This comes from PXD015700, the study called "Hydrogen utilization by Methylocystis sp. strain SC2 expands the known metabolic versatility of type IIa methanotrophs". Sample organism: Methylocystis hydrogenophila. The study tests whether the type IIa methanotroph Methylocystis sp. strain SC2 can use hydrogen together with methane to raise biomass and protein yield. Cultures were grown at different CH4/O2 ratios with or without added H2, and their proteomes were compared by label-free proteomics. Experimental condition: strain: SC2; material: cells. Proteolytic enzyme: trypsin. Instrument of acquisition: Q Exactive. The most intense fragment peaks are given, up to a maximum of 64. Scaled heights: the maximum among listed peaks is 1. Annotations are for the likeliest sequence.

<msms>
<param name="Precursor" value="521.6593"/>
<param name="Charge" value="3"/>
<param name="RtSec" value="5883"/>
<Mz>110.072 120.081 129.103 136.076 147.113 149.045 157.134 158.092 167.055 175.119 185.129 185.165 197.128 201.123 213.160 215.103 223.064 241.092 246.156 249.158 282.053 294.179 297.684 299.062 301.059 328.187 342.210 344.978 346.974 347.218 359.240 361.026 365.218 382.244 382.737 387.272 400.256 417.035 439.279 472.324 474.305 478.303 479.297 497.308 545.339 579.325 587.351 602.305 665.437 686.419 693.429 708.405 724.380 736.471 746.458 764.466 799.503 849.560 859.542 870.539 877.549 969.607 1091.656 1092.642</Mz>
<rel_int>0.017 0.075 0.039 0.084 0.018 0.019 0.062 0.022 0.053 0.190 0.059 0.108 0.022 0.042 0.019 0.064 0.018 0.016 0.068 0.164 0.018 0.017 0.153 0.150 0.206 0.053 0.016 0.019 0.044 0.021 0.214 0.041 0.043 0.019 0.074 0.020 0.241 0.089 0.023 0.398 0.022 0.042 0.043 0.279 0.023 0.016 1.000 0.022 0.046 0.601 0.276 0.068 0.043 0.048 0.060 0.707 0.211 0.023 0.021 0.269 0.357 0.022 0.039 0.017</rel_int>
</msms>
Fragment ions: {"internal-AL-CO": 157.134, "y1-NH3+": 158.092, "y1+": 175.119, "internal-AL": 185.129, "internal-LV-CO": 185.165, "internal-PV": 197.128, "internal-LV": 213.160, "internal-VD": 215.103, "y2+": 246.156, "b5++": 249.158, "y5++": 294.179, "b6++": 297.684, "internal-LVD": 328.187, "y3-NH3+": 342.210, "b7++": 347.218, "y3+": 359.240, "internal-PPVA": 365.218, "b4-H2O+": 382.244, "b8++": 382.737, "b4+": 400.256, "b9++": 439.279, "y4+": 472.324, "internal-PPVAL": 478.303, "b5-H2O+": 479.297, "b5+": 497.308, "y5+": 587.351, "a7+": 665.437, "y6+": 686.419, "b7+": 693.429, "a8+": 736.471, "b8-H2O+": 746.458, "b8+": 764.466, "y7+": 799.503, "a9+": 849.560, "b9-H2O+": 859.542, "y8+": 870.539, "b9+": 877.549, "y9+": 969.607, "b11+": 1091.656}
Proposed sequence: KGTLPPVALVDIIAR
Certainty: firm
Matched intensity: 84% | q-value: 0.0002 | Source protein: Ribonuclease R (rnr, A0A3G8MCF2)